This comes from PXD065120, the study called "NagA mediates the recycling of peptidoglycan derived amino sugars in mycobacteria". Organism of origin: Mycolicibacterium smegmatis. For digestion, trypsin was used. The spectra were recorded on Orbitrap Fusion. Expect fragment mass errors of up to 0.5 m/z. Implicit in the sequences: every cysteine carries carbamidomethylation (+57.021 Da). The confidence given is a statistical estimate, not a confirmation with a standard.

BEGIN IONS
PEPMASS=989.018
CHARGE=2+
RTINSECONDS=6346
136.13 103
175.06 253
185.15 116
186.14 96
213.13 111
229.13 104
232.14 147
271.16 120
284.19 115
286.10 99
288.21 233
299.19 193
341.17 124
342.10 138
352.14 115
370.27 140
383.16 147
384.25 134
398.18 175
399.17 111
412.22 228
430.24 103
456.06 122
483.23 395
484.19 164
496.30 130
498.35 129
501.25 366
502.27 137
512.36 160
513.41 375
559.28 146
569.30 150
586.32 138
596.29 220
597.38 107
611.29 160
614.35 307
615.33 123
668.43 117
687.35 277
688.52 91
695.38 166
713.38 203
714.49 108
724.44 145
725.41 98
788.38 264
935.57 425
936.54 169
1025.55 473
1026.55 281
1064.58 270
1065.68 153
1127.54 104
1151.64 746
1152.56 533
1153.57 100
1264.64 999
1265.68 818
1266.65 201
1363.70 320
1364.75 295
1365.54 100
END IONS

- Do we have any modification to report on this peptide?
  The answer is no.

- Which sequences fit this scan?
  SDLGGALVLSEFTGAAAELR
Certainty: firm

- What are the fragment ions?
  175.06: a2 or y1, 185.15: b2-H2O, 271.16: y2-NH3, 288.21: y2, 412.22: b5-H2O, 430.24: b5, 483.23: b6-H2O, 484.19: b6-H2O M+1, 501.25: b6, 502.27: b6 M+1, 559.28: y5, 586.32: a7, 596.29: b7-H2O, 597.38: b7-H2O M+1, 614.35: b7, 615.33: b7 M+1, 687.35: y7, 688.52: y7 M+1, 695.38: b8-H2O, 713.38: b8, 714.49: b8 M+1, 788.38: y8, 935.57: y9, 936.54: y9 M+1, 1064.58: y10, 1065.68: y10 M+1, 1151.64: y11, 1152.56: y11 M+1, 1264.64: y12, 1265.68: y12 M+1, 1363.70: y13, 1364.75: y13 M+1

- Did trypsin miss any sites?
  None.

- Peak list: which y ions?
  y2, y5, y7, y8, y9, y10, y11, y12 and y13.

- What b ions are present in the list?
  b5, b6, b7 and b8.